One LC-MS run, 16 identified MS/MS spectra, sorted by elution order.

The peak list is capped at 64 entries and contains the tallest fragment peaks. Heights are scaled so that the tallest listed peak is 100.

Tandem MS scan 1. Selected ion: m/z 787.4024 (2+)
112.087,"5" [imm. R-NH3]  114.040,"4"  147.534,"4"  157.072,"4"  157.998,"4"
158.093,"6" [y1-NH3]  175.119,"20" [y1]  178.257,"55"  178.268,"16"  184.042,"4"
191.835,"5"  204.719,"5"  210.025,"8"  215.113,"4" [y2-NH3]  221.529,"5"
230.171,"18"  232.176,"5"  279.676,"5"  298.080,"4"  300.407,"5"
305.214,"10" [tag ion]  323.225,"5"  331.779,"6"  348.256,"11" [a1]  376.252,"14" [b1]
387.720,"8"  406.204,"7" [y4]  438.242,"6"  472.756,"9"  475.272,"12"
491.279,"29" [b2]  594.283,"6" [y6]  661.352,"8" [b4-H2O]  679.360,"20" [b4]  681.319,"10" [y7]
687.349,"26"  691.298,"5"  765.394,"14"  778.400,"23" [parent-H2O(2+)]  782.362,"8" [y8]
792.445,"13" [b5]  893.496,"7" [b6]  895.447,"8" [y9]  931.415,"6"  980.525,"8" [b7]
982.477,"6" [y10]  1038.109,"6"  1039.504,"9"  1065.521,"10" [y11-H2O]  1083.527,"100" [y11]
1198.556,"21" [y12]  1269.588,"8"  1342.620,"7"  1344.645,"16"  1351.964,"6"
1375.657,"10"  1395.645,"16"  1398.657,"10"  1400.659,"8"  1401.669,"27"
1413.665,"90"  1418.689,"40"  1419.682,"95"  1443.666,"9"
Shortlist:
- [TMTpro]-ADTSLTSSTSSGR, 99%
PTMs: a TMTpro tag on the N-terminus
Protein: Synaptopodin-2 (Synpo2, Q91YE8)

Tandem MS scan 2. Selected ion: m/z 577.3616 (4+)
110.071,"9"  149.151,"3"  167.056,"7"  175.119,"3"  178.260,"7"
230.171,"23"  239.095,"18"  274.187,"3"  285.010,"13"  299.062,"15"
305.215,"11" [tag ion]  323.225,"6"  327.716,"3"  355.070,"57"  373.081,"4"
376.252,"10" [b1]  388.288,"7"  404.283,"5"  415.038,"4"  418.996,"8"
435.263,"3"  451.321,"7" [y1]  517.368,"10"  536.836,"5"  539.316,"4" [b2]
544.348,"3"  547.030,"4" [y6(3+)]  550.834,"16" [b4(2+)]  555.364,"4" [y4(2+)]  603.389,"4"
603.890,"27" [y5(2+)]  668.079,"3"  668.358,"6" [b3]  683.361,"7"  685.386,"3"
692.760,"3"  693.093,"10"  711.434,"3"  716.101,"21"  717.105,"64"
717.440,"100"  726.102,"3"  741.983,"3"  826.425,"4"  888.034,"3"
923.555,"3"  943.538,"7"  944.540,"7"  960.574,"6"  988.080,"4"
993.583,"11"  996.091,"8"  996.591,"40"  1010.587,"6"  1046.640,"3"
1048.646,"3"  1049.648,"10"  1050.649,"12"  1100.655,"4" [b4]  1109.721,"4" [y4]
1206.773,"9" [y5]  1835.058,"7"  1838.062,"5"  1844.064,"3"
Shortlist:
- [TMTpro]-AYEK[TMTpro]PPEK[TMTpro]K[TMTpro], 90%
PTMs: a TMTpro tag on the N-terminus, a TMTpro tag on K4, a TMTpro tag on K8 and a TMTpro tag on K9
Protein: Interleukin enhancer-binding factor 2 (Ilf2, Q9CXY6)

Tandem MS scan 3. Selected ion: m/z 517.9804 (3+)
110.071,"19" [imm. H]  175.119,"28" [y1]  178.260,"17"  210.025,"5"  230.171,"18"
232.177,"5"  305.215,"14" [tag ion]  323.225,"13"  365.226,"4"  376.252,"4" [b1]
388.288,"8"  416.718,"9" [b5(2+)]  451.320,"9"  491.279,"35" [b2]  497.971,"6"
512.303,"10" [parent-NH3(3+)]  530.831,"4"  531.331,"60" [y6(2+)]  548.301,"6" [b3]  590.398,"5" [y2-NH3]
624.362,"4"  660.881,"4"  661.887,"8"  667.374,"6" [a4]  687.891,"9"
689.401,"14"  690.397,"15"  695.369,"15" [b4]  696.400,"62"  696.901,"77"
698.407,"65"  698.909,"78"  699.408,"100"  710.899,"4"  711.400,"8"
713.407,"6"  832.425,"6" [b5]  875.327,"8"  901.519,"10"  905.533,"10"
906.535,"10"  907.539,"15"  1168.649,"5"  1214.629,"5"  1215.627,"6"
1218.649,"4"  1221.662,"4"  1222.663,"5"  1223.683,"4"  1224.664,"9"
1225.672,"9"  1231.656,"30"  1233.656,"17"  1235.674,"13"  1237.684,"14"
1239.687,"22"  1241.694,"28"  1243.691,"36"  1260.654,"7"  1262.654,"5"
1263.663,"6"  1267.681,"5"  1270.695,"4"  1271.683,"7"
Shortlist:
- [TMTpro]-ADGFHLK[TMTpro]R, 99%
PTMs: a TMTpro tag on the N-terminus and a TMTpro tag on K7
Protein: Cytochrome c oxidase subunit 7A2-like, mitochondrial (Cox7a2l, Q61387)

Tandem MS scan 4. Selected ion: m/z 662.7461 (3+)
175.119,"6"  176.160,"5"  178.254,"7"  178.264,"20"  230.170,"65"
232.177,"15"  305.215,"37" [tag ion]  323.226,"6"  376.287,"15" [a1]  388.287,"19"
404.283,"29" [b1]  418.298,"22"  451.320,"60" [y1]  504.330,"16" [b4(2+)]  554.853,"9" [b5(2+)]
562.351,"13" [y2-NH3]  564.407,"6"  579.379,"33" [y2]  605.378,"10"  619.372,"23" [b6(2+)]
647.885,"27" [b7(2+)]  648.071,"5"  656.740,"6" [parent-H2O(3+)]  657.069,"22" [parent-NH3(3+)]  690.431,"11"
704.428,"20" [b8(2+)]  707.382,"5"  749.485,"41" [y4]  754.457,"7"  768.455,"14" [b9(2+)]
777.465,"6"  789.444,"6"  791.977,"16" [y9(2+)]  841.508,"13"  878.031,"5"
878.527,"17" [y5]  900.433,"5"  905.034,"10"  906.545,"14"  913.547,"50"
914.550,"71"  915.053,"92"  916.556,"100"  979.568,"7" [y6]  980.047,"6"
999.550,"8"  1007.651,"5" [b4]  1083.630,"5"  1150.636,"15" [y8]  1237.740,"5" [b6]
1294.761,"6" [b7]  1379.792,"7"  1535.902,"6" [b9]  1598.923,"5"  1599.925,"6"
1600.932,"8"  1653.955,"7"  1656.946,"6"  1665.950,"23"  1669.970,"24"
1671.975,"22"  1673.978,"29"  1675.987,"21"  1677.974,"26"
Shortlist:
- [TMTpro]-VK[TMTpro]GNTEGLQK[TMTpro], 99%
PTMs: a TMTpro tag on the N-terminus, a TMTpro tag on K2 and a TMTpro tag on K10
Protein: Apolipoprotein A-IV (Apoa4, P06728)

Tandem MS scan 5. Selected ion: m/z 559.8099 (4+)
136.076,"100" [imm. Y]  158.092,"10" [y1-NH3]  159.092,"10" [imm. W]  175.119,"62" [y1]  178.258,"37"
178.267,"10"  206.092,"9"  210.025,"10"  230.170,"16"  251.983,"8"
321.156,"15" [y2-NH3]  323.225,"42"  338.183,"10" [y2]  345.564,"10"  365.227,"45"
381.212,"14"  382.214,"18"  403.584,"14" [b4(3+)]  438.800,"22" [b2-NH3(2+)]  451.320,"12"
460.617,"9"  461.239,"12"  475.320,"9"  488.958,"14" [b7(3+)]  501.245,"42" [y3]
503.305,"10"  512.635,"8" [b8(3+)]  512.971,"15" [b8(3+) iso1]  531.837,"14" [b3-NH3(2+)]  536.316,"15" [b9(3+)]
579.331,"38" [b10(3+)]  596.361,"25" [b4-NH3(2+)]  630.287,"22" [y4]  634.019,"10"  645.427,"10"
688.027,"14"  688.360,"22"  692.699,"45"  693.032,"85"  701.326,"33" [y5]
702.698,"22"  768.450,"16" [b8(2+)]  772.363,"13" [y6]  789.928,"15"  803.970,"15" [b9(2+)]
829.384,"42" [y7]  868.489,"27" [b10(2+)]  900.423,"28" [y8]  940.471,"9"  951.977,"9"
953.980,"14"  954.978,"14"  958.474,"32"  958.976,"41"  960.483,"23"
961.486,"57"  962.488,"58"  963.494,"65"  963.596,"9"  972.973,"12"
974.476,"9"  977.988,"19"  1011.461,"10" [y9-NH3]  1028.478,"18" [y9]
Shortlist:
- [TMTpro]-RK[TMTpro]WEQAGAAEYYR, 99%
PTMs: a TMTpro tag on the N-terminus and a TMTpro tag on K2

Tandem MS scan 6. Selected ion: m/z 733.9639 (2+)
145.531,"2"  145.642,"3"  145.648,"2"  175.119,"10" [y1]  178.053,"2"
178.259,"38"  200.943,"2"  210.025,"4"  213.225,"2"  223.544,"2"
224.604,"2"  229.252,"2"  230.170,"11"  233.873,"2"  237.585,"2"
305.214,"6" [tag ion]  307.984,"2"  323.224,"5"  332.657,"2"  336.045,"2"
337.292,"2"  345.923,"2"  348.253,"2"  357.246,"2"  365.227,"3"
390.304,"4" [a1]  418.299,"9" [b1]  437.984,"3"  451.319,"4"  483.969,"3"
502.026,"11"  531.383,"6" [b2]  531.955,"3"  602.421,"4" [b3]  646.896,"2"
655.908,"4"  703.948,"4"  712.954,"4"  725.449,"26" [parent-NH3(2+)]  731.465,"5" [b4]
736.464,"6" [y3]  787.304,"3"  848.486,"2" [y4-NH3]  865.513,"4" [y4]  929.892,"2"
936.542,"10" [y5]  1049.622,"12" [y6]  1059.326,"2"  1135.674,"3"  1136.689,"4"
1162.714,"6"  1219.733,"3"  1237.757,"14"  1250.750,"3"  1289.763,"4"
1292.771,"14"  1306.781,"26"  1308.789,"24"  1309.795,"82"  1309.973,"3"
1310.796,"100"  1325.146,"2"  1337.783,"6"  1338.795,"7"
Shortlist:
- [TMTpro]-LLAEK[TMTpro]ER, 95%
PTMs: a TMTpro tag on the N-terminus and a TMTpro tag on K5

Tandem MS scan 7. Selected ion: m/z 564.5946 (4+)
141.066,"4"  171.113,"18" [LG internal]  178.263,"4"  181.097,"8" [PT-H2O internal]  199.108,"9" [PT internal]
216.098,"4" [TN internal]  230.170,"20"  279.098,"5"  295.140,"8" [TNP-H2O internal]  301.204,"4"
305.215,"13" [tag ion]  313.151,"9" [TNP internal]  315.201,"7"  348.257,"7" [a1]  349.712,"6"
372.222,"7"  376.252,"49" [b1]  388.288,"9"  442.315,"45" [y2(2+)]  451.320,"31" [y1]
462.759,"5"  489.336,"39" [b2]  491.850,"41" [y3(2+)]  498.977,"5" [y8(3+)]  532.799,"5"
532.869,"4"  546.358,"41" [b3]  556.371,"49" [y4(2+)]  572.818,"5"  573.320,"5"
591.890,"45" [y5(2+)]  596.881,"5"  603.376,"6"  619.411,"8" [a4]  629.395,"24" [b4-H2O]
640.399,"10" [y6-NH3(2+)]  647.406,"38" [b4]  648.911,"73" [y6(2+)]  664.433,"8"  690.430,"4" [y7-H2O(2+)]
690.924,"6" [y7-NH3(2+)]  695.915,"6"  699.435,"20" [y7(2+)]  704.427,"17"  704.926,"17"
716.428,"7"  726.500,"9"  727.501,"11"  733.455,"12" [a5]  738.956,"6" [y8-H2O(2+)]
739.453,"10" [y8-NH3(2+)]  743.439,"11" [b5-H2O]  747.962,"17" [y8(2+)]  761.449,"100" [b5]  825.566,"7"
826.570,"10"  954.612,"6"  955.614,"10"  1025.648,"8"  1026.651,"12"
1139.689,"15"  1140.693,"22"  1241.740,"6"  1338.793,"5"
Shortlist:
- [TMTpro]-ALGTNPTNAEVK[TMTpro]K[TMTpro], 99%
PTMs: a TMTpro tag on the N-terminus, a TMTpro tag on K12 and a TMTpro tag on K13
Protein: Myosin light chain 1/3, skeletal muscle isoform (Myl1, P05977)

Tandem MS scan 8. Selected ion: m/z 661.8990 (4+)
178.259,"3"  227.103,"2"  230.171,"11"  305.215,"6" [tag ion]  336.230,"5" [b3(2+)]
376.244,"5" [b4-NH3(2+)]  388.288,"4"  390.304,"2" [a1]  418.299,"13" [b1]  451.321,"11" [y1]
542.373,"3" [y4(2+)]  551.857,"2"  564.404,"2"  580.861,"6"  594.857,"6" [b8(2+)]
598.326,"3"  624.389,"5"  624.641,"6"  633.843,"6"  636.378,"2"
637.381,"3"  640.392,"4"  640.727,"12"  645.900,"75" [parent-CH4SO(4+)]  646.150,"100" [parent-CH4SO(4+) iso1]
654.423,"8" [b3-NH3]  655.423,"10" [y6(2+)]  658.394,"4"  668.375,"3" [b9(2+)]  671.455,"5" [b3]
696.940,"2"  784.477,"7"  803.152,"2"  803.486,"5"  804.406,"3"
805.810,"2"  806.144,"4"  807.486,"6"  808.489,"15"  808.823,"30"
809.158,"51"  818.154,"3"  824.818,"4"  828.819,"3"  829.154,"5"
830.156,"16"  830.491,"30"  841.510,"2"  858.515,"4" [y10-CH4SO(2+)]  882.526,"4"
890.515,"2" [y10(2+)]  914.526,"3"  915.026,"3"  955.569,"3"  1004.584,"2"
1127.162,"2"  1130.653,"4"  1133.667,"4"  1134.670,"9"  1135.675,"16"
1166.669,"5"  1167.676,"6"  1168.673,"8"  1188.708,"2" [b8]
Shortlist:
- [TMTpro]-LPRPPPPEM[Oxidation]PESLK[TMTpro]K[TMTpro], 90%
PTMs: a TMTpro tag on the N-terminus, oxidation on M9, a TMTpro tag on K14 and a TMTpro tag on K15
Protein: Solute carrier family 25 member 3 (Slc25a3, Q8VEM8)

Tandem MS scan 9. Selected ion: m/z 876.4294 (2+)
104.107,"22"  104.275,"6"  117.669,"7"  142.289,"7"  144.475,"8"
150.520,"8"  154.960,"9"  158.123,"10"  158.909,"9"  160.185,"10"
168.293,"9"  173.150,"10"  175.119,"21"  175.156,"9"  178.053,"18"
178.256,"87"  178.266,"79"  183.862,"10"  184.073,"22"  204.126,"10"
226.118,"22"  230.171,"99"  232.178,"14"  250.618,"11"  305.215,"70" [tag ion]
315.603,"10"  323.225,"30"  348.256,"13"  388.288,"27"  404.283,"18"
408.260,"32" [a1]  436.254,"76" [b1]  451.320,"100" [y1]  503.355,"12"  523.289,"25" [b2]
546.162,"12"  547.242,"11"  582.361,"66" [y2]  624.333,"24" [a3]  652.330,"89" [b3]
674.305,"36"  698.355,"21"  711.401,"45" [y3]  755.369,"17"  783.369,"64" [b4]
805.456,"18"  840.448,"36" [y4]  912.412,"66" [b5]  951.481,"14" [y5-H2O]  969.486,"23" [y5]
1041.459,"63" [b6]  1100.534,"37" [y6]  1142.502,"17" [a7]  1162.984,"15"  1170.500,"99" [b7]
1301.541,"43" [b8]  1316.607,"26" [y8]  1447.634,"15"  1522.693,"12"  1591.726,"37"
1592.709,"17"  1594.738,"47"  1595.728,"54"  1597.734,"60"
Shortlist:
- [TMTpro]-MSEMEEEMK[TMTpro], 99%
PTMs: a TMTpro tag on the N-terminus and a TMTpro tag on K9
Protein: Protein phosphatase 1 regulatory subunit 12B (Ppp1r12b, Q8BG95)

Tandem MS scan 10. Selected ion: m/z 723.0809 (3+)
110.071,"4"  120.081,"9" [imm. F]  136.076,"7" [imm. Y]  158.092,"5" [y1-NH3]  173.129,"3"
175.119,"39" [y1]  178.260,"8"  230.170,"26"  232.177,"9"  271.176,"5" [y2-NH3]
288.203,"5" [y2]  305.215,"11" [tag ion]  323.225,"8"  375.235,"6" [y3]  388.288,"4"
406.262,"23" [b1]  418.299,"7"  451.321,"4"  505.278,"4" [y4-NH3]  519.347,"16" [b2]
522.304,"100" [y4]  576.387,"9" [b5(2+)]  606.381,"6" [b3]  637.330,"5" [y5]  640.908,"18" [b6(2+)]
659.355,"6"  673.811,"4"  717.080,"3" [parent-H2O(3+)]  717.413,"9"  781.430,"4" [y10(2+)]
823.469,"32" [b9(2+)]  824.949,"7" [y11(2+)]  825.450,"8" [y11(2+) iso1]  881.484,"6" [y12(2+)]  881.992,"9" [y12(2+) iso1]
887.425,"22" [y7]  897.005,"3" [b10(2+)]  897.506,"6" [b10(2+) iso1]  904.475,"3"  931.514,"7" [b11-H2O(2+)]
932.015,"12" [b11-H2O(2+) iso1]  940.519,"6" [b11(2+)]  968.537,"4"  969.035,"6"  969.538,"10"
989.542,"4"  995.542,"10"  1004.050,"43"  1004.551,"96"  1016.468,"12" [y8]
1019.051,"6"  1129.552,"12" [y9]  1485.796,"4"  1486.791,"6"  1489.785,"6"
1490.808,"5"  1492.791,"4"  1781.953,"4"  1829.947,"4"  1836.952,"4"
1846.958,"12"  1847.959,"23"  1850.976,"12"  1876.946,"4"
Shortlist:
- [TMTpro]-TISK[TMTpro]LEYSDFSIR, 99%
PTMs: a TMTpro tag on the N-terminus and a TMTpro tag on K4
Protein: Acylphosphatase-2 (Acyp2, P56375)

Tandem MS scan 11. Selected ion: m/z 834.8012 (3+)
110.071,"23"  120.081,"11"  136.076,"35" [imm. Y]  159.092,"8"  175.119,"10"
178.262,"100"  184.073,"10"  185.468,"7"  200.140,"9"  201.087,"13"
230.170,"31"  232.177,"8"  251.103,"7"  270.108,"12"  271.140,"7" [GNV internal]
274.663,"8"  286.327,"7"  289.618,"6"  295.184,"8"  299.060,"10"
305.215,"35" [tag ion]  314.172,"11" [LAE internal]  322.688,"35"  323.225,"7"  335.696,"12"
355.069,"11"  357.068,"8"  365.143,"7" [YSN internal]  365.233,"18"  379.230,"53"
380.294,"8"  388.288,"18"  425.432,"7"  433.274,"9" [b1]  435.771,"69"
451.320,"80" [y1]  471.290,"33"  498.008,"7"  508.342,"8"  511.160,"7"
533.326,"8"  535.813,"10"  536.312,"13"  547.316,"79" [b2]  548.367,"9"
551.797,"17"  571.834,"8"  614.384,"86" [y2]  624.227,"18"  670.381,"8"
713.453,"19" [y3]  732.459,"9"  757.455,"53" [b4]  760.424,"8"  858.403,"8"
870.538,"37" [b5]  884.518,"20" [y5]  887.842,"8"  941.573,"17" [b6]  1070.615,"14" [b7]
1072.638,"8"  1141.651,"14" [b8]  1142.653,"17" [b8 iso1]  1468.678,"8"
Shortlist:
- [TMTpro]-QNPLLAEAYSNLGNVYK[TMTpro], 99%
PTMs: a TMTpro tag on the N-terminus and a TMTpro tag on K17
Protein: UDP-N-acetylglucosamine--peptide N-acetylglucosaminyltransferase 110 kDa subunit (Ogt, Q8CGY8)

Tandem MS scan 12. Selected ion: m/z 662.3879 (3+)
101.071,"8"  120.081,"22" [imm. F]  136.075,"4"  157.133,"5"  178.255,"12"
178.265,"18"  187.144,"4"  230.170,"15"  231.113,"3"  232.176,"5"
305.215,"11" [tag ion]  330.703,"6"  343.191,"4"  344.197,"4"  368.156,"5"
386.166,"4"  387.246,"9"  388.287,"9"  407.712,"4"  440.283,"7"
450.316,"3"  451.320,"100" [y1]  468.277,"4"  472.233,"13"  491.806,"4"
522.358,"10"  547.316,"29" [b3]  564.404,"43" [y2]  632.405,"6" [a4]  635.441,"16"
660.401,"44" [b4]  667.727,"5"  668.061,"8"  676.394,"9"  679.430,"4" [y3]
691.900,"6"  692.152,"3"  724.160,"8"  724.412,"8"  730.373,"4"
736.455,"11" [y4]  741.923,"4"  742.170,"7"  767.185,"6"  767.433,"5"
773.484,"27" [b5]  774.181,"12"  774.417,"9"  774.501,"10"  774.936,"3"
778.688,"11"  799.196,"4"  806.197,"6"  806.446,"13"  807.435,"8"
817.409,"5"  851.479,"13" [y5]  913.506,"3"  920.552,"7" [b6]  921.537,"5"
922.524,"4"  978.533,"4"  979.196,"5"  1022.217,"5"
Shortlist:
- [TMTpro]-AGNILFTLDGDIK[TMTpro], 90%
PTMs: a TMTpro tag on the N-terminus and a TMTpro tag on K13
Protein: STE20-like serine/threonine-protein kinase (Slk, O54988)

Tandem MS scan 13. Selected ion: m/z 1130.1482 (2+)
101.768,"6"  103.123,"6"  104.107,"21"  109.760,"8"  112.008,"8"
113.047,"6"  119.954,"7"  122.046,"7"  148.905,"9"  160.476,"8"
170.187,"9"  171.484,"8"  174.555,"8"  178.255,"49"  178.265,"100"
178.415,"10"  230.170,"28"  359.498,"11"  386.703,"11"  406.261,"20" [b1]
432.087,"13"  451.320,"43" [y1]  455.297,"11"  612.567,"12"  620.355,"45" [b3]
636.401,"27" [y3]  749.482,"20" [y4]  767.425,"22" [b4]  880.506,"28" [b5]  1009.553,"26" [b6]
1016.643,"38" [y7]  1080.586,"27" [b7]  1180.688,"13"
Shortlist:
- [TMTpro]-TVDFLEAYPGILGQK[TMTpro], 99%
PTMs: a TMTpro tag on the N-terminus and a TMTpro tag on K15
Protein: Peroxisomal acyl-coenzyme A oxidase 3 (Acox3, Q9EPL9)

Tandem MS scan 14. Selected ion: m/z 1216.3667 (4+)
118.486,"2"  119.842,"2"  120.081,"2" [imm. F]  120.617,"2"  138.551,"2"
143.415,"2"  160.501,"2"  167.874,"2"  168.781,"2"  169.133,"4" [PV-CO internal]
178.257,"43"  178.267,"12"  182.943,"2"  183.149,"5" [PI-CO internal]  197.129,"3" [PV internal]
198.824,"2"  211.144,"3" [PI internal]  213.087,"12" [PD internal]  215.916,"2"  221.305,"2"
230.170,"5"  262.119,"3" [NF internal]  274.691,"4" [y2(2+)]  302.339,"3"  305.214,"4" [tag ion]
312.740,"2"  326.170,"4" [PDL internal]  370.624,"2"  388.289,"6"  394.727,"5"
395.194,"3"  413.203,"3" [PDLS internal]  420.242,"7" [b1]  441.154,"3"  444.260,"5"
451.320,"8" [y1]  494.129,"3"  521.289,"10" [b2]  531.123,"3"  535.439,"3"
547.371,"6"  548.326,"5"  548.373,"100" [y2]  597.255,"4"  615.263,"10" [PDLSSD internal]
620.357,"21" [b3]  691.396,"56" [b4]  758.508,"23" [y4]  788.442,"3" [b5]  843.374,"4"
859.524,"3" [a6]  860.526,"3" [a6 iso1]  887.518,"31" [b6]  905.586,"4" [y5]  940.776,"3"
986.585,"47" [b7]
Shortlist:
- [TMTpro]-DTVAPVVPDLSSDIDTSNFDDLEEDK[TMTpro]GDEETFPIPK[TMTpro], 90%
PTMs: a TMTpro tag on the N-terminus, a TMTpro tag on K26 and a TMTpro tag on K36
Protein: Rho-associated protein kinase 1 (Rock1, P70335)

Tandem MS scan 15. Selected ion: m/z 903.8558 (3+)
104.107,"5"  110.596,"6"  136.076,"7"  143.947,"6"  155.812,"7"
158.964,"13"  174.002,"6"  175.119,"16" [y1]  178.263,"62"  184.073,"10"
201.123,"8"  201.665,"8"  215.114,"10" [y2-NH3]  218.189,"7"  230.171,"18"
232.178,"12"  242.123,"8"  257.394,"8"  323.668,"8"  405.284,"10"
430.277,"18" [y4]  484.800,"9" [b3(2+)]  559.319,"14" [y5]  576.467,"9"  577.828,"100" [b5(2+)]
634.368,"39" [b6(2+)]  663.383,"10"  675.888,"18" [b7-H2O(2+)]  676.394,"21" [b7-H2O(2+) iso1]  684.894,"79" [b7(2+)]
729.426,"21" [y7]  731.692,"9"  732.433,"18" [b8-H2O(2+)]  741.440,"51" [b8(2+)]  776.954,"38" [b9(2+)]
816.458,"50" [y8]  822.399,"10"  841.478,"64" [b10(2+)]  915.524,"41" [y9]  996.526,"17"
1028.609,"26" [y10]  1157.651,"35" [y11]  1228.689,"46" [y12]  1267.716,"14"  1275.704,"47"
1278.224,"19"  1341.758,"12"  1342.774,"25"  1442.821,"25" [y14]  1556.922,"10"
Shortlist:
- [TMTpro]-K[TMTpro]AC[Carbamidomethyl]ADITLAELVSGLEVVGR, 99%
PTMs: a TMTpro tag on the N-terminus, a TMTpro tag on K1 and carbamidomethylation on C3
Protein: Guanine nucleotide-binding protein G(I)/G(S)/G(T) subunit beta-3 (Gnb3, Q61011)

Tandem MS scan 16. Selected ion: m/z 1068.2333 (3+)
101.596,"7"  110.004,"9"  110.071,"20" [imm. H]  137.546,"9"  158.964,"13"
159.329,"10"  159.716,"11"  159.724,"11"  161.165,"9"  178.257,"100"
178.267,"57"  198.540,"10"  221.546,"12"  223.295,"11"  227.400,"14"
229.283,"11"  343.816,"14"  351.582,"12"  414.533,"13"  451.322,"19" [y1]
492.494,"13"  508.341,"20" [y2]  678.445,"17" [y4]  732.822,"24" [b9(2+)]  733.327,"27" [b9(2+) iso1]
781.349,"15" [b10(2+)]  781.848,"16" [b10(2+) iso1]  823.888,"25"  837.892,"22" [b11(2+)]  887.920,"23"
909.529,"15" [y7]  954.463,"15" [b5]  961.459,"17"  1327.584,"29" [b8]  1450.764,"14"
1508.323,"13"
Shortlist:
- [TMTpro]-ENGWYDEEHPLVFLFLGSSGIGK[TMTpro], 90%
PTMs: a TMTpro tag on the N-terminus and a TMTpro tag on K23
Protein: Mitochondrial disaggregase (Clpb, Q60649)

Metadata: The specimen is from Mus musculus. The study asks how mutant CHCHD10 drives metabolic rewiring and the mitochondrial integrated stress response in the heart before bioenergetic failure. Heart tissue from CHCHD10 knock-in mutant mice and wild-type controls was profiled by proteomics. Recorded for this sample: material: heart. Proteolysis: trypsin. Tandem mass spectra were obtained on Orbitrap Fusion Lumos by means of HCD fragmentation.